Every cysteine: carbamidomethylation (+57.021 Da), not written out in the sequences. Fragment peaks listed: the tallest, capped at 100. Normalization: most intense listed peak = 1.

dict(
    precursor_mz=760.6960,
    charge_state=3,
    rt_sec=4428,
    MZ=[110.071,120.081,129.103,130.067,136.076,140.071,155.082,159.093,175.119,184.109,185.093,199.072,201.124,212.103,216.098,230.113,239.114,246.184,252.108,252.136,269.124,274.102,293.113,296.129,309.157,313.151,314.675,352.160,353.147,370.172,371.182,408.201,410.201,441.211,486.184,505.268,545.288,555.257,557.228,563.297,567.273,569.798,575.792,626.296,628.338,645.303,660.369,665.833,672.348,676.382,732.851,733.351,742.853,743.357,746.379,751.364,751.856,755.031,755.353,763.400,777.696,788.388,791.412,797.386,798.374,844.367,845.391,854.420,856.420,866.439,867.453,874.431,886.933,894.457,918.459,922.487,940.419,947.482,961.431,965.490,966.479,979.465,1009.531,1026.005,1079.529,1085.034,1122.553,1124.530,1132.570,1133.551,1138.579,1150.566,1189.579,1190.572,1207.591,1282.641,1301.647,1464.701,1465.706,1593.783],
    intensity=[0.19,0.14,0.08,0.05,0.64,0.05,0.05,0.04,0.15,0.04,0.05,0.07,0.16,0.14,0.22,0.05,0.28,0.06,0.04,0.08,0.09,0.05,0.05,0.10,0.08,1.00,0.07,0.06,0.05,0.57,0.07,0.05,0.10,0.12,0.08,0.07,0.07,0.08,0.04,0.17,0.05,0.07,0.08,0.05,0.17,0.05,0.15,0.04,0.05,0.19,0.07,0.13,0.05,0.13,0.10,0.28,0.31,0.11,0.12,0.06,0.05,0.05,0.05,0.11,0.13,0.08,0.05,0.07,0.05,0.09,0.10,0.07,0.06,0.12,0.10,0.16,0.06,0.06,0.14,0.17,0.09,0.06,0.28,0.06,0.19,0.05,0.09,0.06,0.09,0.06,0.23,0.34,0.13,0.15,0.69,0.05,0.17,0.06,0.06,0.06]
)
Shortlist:
1) QTSEGAIEYYESYVEDLKR - 0.99
Formula: C100H150N24O37 | Monoisotopic mass: 2279.0594 Da | Explained intensity: 24% | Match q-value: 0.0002 | Source protein: Protein mono-ADP-ribosyltransferase PARP4 (Parp4, E9PYK3) | Position in protein: 199-217 | Measured neutral mass: 2279.066 Da | Stretches of unproven order: Q1-T2, S3-I7, Y13-V14, E15-K18
Peak identities: 136.08 imm. Y, 175.12 y1, 212.10 b2-H2O, 230.11 b2, 274.10 SEG internal, 486.18 b5-NH3, 505.27 y8++, 557.23 b6-NH3, 569.80 y9++, 660.37 y5, 732.85 y11++, 755.03 parent-NH3+++, 797.39 y12++, 798.37 b8-H2O, 845.39 y13-NH3++, 922.49 y7, 961.43 b9-H2O, 1009.53 y8, 1138.58 y9, 1301.65 y10, 1464.70 y11, 1465.71 y11 isotope

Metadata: Origin (species): Mus musculus. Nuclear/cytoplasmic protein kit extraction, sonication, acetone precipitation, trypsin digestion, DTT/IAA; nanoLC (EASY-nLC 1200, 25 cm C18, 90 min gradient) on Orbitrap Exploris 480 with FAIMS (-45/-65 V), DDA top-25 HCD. Sample conditions: material: primary myoblasts; genotype: floxed control (Tnf flox); time: 2 days differentiation; extract: cytoplasmic protein fraction. Digestion: trypsin. Acquisition: HCD on Orbitrap Exploris 480.